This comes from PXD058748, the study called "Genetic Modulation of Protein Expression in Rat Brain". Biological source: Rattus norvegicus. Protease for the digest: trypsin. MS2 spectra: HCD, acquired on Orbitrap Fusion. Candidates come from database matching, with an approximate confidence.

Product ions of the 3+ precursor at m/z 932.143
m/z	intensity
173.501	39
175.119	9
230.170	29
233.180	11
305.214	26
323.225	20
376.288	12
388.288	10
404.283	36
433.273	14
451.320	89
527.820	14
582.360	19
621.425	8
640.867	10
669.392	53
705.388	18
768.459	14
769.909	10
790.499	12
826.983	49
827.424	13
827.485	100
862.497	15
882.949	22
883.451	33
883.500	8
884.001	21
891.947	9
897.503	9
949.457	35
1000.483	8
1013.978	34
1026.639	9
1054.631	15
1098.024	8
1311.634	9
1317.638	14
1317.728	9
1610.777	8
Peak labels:
- 305.21: intact tag
- 376.29: a1
- 404.28: b1
- 451.32: y1
- 527.82: b7(2+)
- 582.36: y2
- 640.87: b9(2+)
- 669.39: y3
- 705.39: b10(2+)
- 768.46: y4
- 769.91: b11(2+)
- 827.42: b12(2+)
- 891.95: b13(2+)
- 897.50: y5
- 949.46: b14(2+)
- 1013.98: b15(2+)
- 1026.64: a7
- 1054.63: b7
- 1098.02: b17-H2O(2+)
Candidate peptides:
1. [TMTpro]-VPRPTAQPEEEDEDEVSMK[TMTpro], confident, 99%
Elemental formula: C106[13C]14H194N26[15N]4O43S | Calculated monoisotopic mass: 2793.3988 Da | Matched intensity: 49% | Backbone bonds with an ion: 12 of 18 | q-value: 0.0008 | Protein's organism: Rattus norvegicus | Measured neutral mass: 2793.407 Da | Stretches of unproven order: P2-Q7, P8-E9